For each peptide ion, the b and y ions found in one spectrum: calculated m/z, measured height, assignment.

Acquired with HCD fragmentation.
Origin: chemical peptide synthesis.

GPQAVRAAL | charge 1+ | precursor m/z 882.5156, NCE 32
609.347	1.00 b6
354.177	0.96 b4
453.246	0.39 b5
751.421	0.29 b8
430.277	0.22 y4
680.384	0.22 b7
283.140	0.20 b3
600.383	0.20 y6

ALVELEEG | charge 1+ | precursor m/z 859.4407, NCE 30
413.239	1.00 b4
284.197	0.61 b3
185.128	0.60 b2
526.324	0.22 b5
655.366	0.14 b6
205.082	0.11 y2
447.209	0.09 y4
334.124	0.07 y3
784.409	0.05 b7
576.251	0.04 y5

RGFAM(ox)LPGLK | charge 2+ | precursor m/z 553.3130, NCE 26
692.355	1.00 b6
959.513	0.99 b9
414.271	0.86 y4
846.429	0.68 b8
147.113	0.64 y1
423.718	0.19 b8++
480.260	0.18 b9++
579.271	0.16 b5
260.197	0.13 y2
346.681	0.08 b6++
527.355	0.07 y5
949.518	0.06 y9

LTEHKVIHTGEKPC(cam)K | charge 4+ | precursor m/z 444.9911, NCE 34
404.196	1.00 y3
478.594	0.67 y12+++
555.291	0.65 y14+++
819.403	0.55 y7
718.355	0.48 y6
147.113	0.34 y1
648.858	0.32 y11++
478.735	0.29 y8++
307.143	0.27 y2
410.205	0.27 y7++
532.291	0.22 y4
717.388	0.22 y12++
415.891	0.20 b11+++
584.811	0.20 y10++
708.404	0.20 b6
535.277	0.18 y9++
215.139	0.12 b2
956.462	0.11 y8
623.333	0.10 b11++
202.602	0.09 y3++
521.608	0.09 y13+++
544.284	0.09 b14+++
359.681	0.08 y6++
661.334	0.08 y5
344.182	0.07 b3
609.336	0.07 b5
1069.546	0.06 y9
319.492	0.05 y8+++
1168.614	0.05 y10
354.706	0.04 b6++
481.241	0.04 b4
432.908	0.03 y11+++

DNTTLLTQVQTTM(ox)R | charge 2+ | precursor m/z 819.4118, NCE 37
230.077	1.00 b2
980.483	0.69 y8
1093.567	0.45 y9
751.377	0.38 y6
652.308	0.36 y5
879.435	0.33 y7
331.125	0.31 b3
524.250	0.31 y4
175.119	0.29 y1
432.173	0.17 b4
423.202	0.14 y3
1206.651	0.14 y10
545.257	0.12 b5
322.154	0.10 y2
440.221	0.05 y7++
1307.699	0.05 y11
759.388	0.02 b7

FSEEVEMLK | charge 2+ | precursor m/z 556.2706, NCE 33
964.466	1.00 y8
877.434	0.82 y7
235.108	0.49 b2
748.391	0.46 y6
619.348	0.40 y5
391.237	0.39 y3
520.280	0.38 y4
147.113	0.25 y1
260.197	0.25 y2
493.193	0.05 b4
364.150	0.04 b3
310.178	0.02 y5++
482.736	0.02 y8++
721.304	0.02 b6

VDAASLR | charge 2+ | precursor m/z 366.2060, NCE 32
632.336	1.00 y6
517.309	0.98 y5
175.119	0.44 y1
215.103	0.29 b2
446.272	0.29 y4
375.235	0.18 y3
288.203	0.07 y2
286.140	0.04 b3